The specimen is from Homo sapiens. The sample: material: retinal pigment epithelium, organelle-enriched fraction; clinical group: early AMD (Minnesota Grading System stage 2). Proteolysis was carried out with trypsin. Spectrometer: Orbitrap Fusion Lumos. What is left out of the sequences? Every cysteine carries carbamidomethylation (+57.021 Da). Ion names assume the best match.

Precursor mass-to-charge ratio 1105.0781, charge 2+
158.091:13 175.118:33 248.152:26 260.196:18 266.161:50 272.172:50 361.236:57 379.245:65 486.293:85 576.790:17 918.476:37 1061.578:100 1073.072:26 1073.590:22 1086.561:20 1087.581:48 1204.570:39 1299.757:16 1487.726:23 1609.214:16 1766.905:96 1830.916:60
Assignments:
- 175.118: y1 +R
- 918.476: y8
- 1204.570: y11 +GND
- 1830.916: y17
- 266.161: b2 +HK
- 379.245: b3 +I
- 158.091: y1-NH3
- 248.152: b2-H2O
- 361.236: b3-H2O
First choice: HKIPVM[+15.9949]ALVGNDAGWTQISR
Reliability: very likely, 90%
Modified residues: oxidation on M6 | Calculated mass: 2208.1474 Da | Bonds covered: 5 of 19 | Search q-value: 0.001 | Taxon: Homo sapiens | Observed mass: 2208.142 Da